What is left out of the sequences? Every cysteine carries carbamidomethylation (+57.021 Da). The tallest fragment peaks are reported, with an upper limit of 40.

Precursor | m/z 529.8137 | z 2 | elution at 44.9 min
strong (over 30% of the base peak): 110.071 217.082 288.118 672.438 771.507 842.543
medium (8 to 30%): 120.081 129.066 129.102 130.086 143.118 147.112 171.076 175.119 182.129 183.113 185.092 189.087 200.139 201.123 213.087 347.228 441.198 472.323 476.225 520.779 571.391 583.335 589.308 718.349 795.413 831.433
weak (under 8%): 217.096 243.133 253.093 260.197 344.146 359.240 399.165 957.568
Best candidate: TDAVTVLLAR, very strong
PTMs: none; Theoretical neutral mass: 1057.6132 Da; Precursor mass error: -0.3 ppm; Share of listed intensity explained: 54%; Cleavages seen: 8 of 9; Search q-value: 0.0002; Organism: Homo sapiens
Interpreted peaks: 175.119 y1 | 359.240 y3 | 472.323 y4 | 571.391 y5 | 672.438 y6 | 771.507 y7 | 842.543 y8 | 957.568 y9 | 217.082 b2 | 288.118 b3 | 189.087 a2 | 183.113 internal VT-H2O | 201.123 internal VT

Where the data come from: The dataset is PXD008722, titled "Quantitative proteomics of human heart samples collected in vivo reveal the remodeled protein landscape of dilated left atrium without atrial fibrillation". The biological source of the sample is Homo sapiens. The sample: material: right atrium biopsy; clinical group: mitral valve regurgitation; fraction: 11. The sample was digested using trypsin. The fragmentation method was HCD, and the measurements were made on Q Exactive.